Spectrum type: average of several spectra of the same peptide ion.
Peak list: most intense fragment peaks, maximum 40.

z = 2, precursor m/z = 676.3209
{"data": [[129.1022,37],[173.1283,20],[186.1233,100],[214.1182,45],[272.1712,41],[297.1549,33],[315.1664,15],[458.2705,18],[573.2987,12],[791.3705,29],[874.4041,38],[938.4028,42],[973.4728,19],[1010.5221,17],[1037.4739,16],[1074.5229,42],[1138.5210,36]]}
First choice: NVTVM[Oxidation]AM[Oxidation]DSVPR (prob. 99%)
PTMs: oxidation on M5 and oxidation on M7 | Elemental formula: C54H94N16O20S2 | Explained intensity: 87% | Cleavages seen: 7 of 11 | Organism: Escherichia coli
Peaks accounted for: 186.12 a(2); 214.12 b(2); 272.17 y(2); 297.15 b(3)-H2O; 315.17 b(3); 458.27 y(4); 573.30 y(5); 791.37 y(7); 874.40 y(8)-CH4SO; 938.40 y(8); 973.47 y(9)-CH4SO; 1037.47 y(9); 1074.52 y(10)-CH4SO; 1138.52 y(10)

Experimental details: Organism: Escherichia coli. Peptide fragmentation: HCD.